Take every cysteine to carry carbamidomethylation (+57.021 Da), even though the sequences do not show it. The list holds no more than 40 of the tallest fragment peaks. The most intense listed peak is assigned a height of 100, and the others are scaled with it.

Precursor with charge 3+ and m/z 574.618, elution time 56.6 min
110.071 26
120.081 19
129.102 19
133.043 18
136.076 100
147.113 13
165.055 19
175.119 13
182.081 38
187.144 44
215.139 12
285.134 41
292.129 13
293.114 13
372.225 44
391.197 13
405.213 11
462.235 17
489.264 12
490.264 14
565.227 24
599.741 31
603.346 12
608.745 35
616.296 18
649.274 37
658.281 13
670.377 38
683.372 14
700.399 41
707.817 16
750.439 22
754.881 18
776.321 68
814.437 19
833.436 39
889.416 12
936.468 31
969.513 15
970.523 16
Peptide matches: {"KLELADYLCEDPQK": 0.90}
Modifications: only the fixed ones; Molecular formula: C75H120N18O26S; Explained intensity: 36%; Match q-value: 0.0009; Observed mass: 1720.832 Da; Order not fixed by the main ion series: K1-D6, E10-D11, P12-Q13
Ions assigned: {"y1-H2O": 129.102, "C(cam) immonium": 133.043, "Y immonium": 136.076, "y1": 147.113, "y3": 372.225, "y5": 616.296, "b6": 670.377, "y6": 776.321, "b7": 833.436, "y7": 889.416}

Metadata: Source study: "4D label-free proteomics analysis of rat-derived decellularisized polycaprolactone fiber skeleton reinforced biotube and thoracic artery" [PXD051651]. The origin of the sample is Rattus norvegicus. The study profiles the proteins in two decellularized rat-derived scaffolds to judge their capacity to induce vascular regeneration as vascular grafts. It compares a decellularized polycaprolactone fiber skeleton reinforced biotube with decellularized thoracic artery using label-free proteomics. Digestion was done with trypsin. The spectra come from Orbitrap Fusion, and fragmentation was by HCD.